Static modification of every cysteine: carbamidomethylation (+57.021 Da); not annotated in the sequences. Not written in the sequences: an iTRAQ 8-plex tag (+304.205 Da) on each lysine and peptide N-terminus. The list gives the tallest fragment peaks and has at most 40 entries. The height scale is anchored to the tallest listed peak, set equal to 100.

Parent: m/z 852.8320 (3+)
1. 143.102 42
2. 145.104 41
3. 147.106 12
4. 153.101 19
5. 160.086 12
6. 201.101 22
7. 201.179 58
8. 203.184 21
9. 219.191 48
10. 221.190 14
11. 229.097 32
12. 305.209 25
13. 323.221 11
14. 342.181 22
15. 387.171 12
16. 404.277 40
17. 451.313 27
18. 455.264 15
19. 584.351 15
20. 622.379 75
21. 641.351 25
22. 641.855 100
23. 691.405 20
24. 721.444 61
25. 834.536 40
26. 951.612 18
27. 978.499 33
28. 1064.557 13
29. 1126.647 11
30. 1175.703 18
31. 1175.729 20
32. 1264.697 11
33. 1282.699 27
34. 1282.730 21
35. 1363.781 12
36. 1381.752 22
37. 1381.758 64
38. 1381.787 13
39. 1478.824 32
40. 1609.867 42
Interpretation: VKDTDDVPMILVGNK
Estimated probability: 99%
Modified residues: only the fixed ones | Molecular formula: C92[13C]21H194N27[15N]3O33S | Monoisotopic mass: 2555.4761 Da | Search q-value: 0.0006 | Source protein: Ras-related protein Rap-1b (Rap1b, Q99JI6) | Location: 103-117 | Organism: Mus musculus | Neutral mass: 2555.474 Da | Residues whose order the peaks leave open: K2-D3, T4-D5, G13-N14
Peak annotations:
ion	m/z
y1	451.313
y3	622.379
y4	721.444
y5	834.536
y8	1175.703
b1	404.277
b3	951.612
b5++	584.351
b6	1282.699
b6++	641.855
b7	1381.787
b7++	691.405
b8	1478.824
b9	1609.867
b6-H2O	1264.697
b7-H2O	1363.781
int(PM)	229.097
int(PMI)	342.181
int(PMIL)	455.264
whole tag	305.209

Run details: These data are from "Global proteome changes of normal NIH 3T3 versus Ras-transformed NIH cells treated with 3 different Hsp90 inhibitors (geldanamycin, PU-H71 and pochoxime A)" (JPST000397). In terms of species, the sample is from Mus musculus. Conditions of this sample: material: cultured fibroblast cells; time: 24 h treatment; medium: DMEM with 10% fetal bovine serum; mixed in run: normal NIH-3T3 and Ras-transformed NIH-3T3 cells treated with vehicle (DMSO), geldanamycin, PU-H71 or pochoxime A. Proteins were proteolysed with trypsin. The mass spectrometer used for acquisition was TripleTOF 5600.